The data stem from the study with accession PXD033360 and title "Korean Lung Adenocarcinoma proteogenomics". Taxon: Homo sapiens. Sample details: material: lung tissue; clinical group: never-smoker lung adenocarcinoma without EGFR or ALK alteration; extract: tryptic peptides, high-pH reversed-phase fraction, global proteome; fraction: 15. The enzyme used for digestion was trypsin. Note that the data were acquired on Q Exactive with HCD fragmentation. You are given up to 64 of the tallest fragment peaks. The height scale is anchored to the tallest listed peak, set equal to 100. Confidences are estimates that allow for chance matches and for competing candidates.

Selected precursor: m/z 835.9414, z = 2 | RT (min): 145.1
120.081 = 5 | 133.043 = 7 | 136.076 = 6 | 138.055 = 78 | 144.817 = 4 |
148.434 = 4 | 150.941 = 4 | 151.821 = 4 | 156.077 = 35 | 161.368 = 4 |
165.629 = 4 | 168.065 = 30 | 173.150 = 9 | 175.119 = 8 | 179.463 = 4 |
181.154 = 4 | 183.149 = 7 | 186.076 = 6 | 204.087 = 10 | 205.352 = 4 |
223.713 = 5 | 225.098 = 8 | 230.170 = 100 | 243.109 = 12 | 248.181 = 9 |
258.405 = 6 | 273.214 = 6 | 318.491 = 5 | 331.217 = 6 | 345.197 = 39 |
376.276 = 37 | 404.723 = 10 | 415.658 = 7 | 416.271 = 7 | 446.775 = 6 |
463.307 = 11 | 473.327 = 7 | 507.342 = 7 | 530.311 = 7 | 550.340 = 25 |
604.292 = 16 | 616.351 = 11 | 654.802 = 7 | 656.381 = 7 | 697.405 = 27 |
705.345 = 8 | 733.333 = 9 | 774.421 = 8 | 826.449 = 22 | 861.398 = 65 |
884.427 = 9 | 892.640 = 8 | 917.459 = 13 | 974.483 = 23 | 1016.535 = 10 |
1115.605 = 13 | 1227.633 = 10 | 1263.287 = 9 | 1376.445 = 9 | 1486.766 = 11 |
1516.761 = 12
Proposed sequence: (+229.16)-DVC(+57.02)EQIFSSK(+229.16) (very high, 99%)
Mods: a TMT 6/10/11-plex tag on the N-terminus, carbamidomethylation on C3 and a TMT 6/10/11-plex tag on K10; Calculated monoisotopic mass: 1669.8751 Da; Mass error: -4.1 ppm; Share of listed intensity explained: 45%; Protein: Reversion-inducing cysteine-rich protein with Kazal motifs (RECK, O95980); Species: Homo sapiens; Measured neutral mass: 1669.868 Da; Order not shown by the fragments: none
Assigned peaks: 230.17 is intact tag | 861.40 is b5 | 345.20 is b1 | 376.28 is y1 | 697.41 is y4 | 550.34 is y3 | 974.48 is b6 | 604.29 is b3 | 463.31 is y2 | 1227.63 is y8 | 733.33 is b4 | 705.35 is a4 | 416.27 is a2 | 133.04 is C(cam) immonium | 120.08 is F immonium